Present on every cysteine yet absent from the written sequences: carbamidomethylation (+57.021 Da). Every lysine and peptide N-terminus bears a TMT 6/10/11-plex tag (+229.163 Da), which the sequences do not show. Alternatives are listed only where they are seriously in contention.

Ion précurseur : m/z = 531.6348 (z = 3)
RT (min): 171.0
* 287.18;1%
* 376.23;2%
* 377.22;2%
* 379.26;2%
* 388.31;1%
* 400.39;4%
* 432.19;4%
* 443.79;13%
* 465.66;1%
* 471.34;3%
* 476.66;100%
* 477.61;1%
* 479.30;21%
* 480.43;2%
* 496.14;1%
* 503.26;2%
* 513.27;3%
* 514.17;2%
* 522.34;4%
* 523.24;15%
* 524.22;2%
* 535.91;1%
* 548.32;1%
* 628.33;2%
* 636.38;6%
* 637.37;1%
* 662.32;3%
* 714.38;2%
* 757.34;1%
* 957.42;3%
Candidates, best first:
- SDPVEEAIKF - 0.90
Modifications: only the fixed ones
Monoisotopic mass: 1591.8863 Da
Cleavages seen: 7 of 9
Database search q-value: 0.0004
Protein: Peroxisomal bifunctional enzyme (Ehhadh, P07896)
Protein positions: 174-183
Precursor neutral mass: 1591.883 Da
Order not shown by the fragments: S1-D2, P3-V4
Identified fragments: b2 432.19, b6++ 443.79, b9+++ 476.66, b7++ 479.30, y2 523.24, y2 M+1 524.22, b4 628.33, y3 636.38, y3 M+1 637.37, b5 757.34, b7 957.42

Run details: Sample species: Rattus norvegicus. Recorded for this sample: strain: Han Wistar (RjHan:WI); time: 12 weeks on diet; diet: CDAA and CSAA animals mixed in one TMT plex. Digestion enzyme: trypsin. Mass spectrometer: Orbitrap Fusion Lumos. Fragmentation method: CID. Low-resolution MS/MS; allow 0.5 m/z on fragment masses.